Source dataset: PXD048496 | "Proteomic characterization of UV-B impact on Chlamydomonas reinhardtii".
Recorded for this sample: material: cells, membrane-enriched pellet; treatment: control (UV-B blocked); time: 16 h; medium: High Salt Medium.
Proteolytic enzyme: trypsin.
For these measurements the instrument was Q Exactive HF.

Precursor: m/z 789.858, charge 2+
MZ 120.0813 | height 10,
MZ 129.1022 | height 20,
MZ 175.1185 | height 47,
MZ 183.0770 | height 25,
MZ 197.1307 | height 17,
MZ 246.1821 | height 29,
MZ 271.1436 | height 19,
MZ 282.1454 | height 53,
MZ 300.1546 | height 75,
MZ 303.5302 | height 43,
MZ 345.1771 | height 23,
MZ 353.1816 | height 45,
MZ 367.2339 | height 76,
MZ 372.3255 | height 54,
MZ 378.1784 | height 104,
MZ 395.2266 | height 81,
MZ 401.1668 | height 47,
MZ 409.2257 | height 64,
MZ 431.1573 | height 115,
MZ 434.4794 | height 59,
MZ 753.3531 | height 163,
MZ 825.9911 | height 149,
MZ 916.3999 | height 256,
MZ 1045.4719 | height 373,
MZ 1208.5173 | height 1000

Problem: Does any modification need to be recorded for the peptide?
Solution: None to report.

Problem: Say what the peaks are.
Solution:
ion	m/z
y1	175.12
y3	409.23
y6	753.35
y7	916.40
y8	1045.47
y9	1208.52
b3	300.15
b2-H2O	183.08
b3-H2O	282.15
b4-H2O	353.18
imm F	120.08

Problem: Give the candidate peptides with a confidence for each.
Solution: EAVAYEYNTEFSR (prob. 99%)